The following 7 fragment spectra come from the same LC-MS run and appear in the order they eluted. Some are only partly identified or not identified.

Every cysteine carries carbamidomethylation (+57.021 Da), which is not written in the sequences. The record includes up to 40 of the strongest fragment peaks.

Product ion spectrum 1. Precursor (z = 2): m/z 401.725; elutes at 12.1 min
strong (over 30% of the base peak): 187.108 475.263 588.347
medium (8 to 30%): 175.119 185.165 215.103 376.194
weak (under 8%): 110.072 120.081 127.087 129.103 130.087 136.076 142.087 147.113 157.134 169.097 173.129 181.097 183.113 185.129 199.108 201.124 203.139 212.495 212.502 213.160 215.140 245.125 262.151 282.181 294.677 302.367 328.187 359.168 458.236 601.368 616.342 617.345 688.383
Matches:
  DVIVNSR, high
Assigned peaks: 187.108 [a(2)], 588.347 [y(5)], 475.263 [y(4)], 215.103 [b(2)], 376.194 [y(3)], 175.119 [y(1)], 185.165 [int. VI-CO], 213.160 [int. VI], 359.168 [y(3)-NH3], 328.187 [b(3)], 245.125 [y(2)-NH3], 262.151 [y(2)], 458.236 [y(4)-NH3], 294.677 [y(5)²⁺]

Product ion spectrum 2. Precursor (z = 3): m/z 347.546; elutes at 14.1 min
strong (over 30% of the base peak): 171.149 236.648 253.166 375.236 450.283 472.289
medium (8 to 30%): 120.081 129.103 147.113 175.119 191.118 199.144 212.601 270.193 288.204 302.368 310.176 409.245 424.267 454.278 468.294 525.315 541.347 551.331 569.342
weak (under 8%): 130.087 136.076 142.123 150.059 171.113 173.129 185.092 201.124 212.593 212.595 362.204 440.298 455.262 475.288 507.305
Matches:
  DLARLPVTR, low
Assigned peaks: 472.289 [y(4)], 375.236 [y(3)], 236.648 [y(4)²⁺], 175.119 [y(1)], 270.193 [int. RL], 569.342 [b(5)], 541.347 [a(5)], 454.278 [y(4)-H2O], 551.331 [b(5)-H2O], 455.262 [y(4)-NH3], 201.124 [a(2)]

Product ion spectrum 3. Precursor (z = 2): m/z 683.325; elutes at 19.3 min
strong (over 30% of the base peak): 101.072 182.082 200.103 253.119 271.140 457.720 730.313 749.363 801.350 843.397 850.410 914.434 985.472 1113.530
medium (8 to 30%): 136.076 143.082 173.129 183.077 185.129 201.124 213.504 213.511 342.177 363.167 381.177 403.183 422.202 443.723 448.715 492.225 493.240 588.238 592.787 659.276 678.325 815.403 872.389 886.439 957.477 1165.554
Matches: unassigned

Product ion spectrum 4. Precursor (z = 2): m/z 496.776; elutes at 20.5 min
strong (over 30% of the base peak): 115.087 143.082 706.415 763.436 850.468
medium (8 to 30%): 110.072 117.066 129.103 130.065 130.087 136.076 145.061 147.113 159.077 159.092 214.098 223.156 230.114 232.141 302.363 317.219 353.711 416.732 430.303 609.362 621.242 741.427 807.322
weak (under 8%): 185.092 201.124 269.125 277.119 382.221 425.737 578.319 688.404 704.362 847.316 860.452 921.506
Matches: unknown

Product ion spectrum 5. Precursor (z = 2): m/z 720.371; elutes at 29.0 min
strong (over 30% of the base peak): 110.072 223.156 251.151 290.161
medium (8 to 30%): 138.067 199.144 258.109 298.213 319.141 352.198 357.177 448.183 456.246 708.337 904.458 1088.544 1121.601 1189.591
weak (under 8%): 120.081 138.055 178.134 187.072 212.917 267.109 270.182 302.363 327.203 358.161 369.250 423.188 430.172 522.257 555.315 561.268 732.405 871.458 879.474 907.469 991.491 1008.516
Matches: no peptide assigned

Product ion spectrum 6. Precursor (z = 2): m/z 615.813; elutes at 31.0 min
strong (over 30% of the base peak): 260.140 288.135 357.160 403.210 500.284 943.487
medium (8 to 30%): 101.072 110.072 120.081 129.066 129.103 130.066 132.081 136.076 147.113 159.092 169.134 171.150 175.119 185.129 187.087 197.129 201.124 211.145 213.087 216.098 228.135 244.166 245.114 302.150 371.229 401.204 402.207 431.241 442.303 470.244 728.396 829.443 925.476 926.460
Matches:
  TWNTLDPIDR, high
Assigned peaks: 500.284 [y(4)], 260.140 [a(2)], 943.487 [y(8)], 288.135 [b(2)], 175.119 [y(1)], 829.443 [y(7)], 728.396 [y(6)], 159.092 [W immonium], 926.460 [y(8)-NH3], 213.087 [int. DP], 211.145 [int. PI], 216.098 [int. NT], 925.476 [y(8)-H2O]

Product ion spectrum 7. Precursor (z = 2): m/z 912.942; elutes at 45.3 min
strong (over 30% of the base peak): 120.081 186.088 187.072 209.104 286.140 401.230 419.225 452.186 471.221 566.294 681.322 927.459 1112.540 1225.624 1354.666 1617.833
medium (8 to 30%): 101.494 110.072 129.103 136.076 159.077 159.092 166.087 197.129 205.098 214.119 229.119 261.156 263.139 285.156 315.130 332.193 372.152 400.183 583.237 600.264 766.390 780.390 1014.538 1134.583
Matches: unknown

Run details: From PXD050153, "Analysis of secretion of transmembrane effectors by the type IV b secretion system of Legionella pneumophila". Source species: Legionella pneumophila. Enzyme: trypsin. Acquisition details: instrument Q Exactive, fragmentation HCD.